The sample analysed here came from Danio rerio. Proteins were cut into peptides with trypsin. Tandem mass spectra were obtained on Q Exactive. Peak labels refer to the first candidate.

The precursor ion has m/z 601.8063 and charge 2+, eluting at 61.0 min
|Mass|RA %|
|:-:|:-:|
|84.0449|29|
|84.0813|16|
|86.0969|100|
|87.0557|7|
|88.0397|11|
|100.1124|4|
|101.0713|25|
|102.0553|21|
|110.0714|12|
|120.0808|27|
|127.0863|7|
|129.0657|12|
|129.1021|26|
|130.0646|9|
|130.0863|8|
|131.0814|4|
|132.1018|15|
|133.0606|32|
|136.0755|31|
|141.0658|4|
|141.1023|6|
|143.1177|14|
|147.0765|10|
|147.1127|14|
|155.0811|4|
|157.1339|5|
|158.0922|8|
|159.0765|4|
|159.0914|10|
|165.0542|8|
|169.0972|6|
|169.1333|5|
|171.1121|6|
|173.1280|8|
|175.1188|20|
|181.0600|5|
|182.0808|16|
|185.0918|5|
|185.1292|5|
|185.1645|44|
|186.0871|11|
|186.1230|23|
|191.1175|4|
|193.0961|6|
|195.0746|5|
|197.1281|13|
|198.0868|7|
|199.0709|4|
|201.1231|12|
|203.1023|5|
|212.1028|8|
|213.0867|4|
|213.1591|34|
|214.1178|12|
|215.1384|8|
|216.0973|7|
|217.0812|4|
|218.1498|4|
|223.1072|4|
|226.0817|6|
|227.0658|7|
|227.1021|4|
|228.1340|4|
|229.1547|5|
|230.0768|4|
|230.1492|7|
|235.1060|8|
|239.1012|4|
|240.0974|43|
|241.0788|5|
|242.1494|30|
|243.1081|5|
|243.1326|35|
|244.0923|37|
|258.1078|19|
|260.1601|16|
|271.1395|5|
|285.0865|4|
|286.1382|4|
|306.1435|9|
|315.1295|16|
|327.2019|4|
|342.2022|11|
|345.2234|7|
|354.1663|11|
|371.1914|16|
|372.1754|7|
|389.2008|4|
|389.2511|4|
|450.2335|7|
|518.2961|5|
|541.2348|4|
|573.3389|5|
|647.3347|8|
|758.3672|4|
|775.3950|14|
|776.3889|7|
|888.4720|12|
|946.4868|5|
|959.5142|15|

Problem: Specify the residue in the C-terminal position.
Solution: Arginine, written R.

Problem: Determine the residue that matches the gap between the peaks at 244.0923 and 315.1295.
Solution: The residue mass of alanine (A) is 71.0371, which matches the gap of 71.0372.

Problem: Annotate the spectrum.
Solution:
ion	m/z
Imm-E-H2O	84.0449
Imm-L/I	86.0969
a1	88.0397
Imm-Q	101.0713
Imm-E	102.0553
y1-NH3	158.0922
y1	175.1188
a2	216.0973
b2-H2O	226.0817
b2-NH3	227.0658
b2	244.0923
b3	315.1295
internal EEL-H2O	354.1663
internal LQE	371.1914
internal EEL	372.1754
y3	389.2511
y4	518.2961
y5	647.3347
y6-NH3	758.3672
y6	775.3950
y7	888.4720
y8	959.5142

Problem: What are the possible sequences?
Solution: DQALQEELTR (prob. 99%)

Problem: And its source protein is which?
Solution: Alpha-actinin-4 isoform X2 (actn4, A0A8M9QL95), residues 624 to 633.

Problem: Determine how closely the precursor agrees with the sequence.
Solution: The error is +3.5 ppm relative to the theoretical m/z of 601.8042.

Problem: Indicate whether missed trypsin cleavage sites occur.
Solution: Zero.